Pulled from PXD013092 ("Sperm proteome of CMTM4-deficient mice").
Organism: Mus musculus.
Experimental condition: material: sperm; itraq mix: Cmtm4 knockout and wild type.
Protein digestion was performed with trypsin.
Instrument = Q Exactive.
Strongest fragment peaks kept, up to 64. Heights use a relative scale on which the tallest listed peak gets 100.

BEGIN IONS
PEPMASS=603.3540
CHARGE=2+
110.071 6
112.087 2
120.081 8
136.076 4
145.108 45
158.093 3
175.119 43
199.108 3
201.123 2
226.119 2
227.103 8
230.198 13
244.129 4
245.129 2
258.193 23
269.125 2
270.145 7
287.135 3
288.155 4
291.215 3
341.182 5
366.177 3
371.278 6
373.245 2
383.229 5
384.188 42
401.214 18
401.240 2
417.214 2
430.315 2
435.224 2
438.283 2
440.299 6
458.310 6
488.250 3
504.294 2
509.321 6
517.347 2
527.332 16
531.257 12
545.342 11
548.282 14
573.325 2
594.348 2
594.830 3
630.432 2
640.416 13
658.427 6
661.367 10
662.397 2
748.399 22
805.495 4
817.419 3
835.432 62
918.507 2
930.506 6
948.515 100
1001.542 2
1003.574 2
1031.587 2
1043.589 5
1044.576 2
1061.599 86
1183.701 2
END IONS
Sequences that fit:
1. [+144.1021]-ILSSIFPER	99%
PTMs: an iTRAQ 4-plex tag on the N-terminus
Molecular formula: C53[13C]3H92N13[15N]O15
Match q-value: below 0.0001
Protein: Speriolin (Spatc1, Q148B6)
Protein's organism: Mus musculus
Residues whose order the peaks leave open: P7-E8
Assigned peaks:
* 112.087 = imm(R-NH3)
* 120.081 = imm(F)
* 145.108 = intact tag
* 158.093 = y1-NH3
* 175.119 = y1
* 199.108 = int(PE-CO)
* 201.123 = int(LS)
* 227.103 = int(PE)
* 230.198 = a1
* 245.129 = int(FP)
* 258.193 = b1
* 270.145 = int(LSS-H2O)
* 287.135 = y2-NH3
* 288.155 = int(LSS)
* 371.278 = b2
* 384.188 = y3-NH3
* 401.214 = y3
* 401.240 = int(LSSI)
* 430.315 = a3
* 435.224 = int(SSIF)
* 440.299 = b3-H2O
* 458.310 = b3
* 517.347 = a4
* 527.332 = b4-H2O
* 531.257 = y4-NH3
* 545.342 = b4
* 548.282 = y4
* 594.348 = precursor-H2O++
* 630.432 = a5
* 640.416 = b5-H2O
* 658.427 = b5
* 661.367 = y5
* 748.399 = y6
* 805.495 = b6
* 817.419 = y7-H2O
* 835.432 = y7
* 930.506 = y8-H2O
* 948.515 = y8
* 1031.587 = b8